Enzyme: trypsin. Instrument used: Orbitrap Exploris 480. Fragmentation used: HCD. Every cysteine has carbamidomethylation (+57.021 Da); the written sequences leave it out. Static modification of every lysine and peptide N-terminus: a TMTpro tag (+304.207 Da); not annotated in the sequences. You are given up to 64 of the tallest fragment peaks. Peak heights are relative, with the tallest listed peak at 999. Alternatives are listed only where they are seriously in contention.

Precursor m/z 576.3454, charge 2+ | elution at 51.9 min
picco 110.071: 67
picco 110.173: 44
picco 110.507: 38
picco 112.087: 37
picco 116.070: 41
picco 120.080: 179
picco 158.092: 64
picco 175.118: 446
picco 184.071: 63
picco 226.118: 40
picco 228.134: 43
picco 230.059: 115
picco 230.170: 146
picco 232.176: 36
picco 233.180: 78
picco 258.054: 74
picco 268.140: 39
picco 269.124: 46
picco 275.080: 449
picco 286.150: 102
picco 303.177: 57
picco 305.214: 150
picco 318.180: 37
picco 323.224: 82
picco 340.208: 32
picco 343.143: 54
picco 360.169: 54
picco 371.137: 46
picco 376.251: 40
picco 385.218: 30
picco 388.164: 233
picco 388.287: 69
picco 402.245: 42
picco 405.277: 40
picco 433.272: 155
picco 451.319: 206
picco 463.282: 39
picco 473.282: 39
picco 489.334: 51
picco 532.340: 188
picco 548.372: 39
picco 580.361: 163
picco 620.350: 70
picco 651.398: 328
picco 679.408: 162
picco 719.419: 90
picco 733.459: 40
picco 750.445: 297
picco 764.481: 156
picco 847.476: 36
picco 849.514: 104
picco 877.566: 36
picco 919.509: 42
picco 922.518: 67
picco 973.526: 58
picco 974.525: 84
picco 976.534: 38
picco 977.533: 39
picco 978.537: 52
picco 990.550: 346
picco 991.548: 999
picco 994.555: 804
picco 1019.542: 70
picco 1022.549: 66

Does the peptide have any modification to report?
No, none.

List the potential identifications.
QVFAVQR
Confidence: confident
Lower-ranked matches: -

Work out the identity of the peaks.
| m/z | ion |
|---|---|
| 175.118 | y1 +R |
| 303.177 | y2 +Q |
| 402.245 | y3 +V |
| 473.282 | y4 +A |
| 620.350 | y5 +F |
| 719.419 | y6 +V |
| 433.272 | b1 +Q |
| 532.340 | b2 +V |
| 679.408 | b3 +F |
| 750.445 | b4 +A |
| 849.514 | b5 +V |
| 158.092 | y1-NH3 |
| 286.150 | y2-NH3 |
| 385.218 | y3-NH3 |
| 405.277 | a1 |
| 318.180 | VFA internal |
| 112.087 | imm R-NH3 |
| 120.080 | imm F |
| 305.214 | cleaved tag |